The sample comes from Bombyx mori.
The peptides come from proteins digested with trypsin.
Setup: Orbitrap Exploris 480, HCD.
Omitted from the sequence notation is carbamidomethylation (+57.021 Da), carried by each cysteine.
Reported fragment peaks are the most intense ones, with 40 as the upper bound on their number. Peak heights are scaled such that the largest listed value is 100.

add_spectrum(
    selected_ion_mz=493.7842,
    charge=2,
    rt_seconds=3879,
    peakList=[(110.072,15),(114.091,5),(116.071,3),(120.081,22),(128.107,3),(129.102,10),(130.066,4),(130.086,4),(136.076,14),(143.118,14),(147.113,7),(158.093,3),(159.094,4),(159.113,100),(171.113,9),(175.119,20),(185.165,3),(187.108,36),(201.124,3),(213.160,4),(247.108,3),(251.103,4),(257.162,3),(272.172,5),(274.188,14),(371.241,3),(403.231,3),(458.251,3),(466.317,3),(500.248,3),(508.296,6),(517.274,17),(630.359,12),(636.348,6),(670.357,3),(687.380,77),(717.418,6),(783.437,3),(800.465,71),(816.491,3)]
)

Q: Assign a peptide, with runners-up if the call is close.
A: SVLGLNEVR
Match confidence: 0.99
Not ruled out: none close

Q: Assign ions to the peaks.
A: a2 159.11; y6 687.38; y7 800.47; b2 187.11; y1 175.12; y4 517.27; y2 274.19; int(LG-CO) 143.12; y5 630.36; int(LG) 171.11; int(VL) 213.16; y6-NH3 670.36; int(VL-CO) 185.17; y3 403.23; y1-NH3 158.09; y7-NH3 783.44; y4-NH3 500.25; y2-NH3 257.16

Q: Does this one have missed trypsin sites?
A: None.

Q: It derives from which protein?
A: Ig-like domain-containing protein (A0A8R2LVD1), residues 347 to 355.